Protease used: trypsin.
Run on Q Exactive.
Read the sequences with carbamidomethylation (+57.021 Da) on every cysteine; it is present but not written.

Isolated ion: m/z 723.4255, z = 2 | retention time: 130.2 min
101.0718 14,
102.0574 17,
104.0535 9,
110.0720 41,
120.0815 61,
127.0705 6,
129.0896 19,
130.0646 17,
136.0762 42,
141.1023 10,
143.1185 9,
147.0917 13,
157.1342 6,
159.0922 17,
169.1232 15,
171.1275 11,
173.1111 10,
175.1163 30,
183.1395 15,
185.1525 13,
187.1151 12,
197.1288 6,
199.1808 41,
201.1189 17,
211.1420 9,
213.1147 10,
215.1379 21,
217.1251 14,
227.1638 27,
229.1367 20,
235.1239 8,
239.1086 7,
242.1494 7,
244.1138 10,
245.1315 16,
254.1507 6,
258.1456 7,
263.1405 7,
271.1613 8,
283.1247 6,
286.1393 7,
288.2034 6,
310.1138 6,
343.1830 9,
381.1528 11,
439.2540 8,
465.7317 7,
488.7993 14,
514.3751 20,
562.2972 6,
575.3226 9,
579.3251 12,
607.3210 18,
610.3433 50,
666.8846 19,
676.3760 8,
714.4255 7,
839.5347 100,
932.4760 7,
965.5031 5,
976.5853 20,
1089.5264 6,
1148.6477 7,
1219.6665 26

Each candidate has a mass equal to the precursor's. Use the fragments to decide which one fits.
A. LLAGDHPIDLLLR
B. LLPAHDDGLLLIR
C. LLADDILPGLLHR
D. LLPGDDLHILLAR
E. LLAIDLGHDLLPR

A, i.e. LLAGDHPIDLLLR. Looking at matched b and y ions, we get 12 for A, 7 for B, 5 for C, 4 for D and 5 for E.

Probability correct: 99%
Peak assignments: 175.1163 is y1, 288.2034 is y2, 514.3751 is y4, 839.5347 is y7, 976.5853 is y8, 488.7993 is y8^2+, 1148.6477 is y10, 1219.6665 is y11, 610.3433 is y11^2+, 666.8846 is y12^2+, 607.3210 is b6, 932.4760 is b9, 199.1808 is a2, 579.3251 is a6, 714.4255 is p-H2O^2+, 242.1494 is internal-LAG, 310.1138 is internal-GDH, 381.1528 is internal-AGDH, 439.2540 is internal-PIDL, 110.0720 is H immonium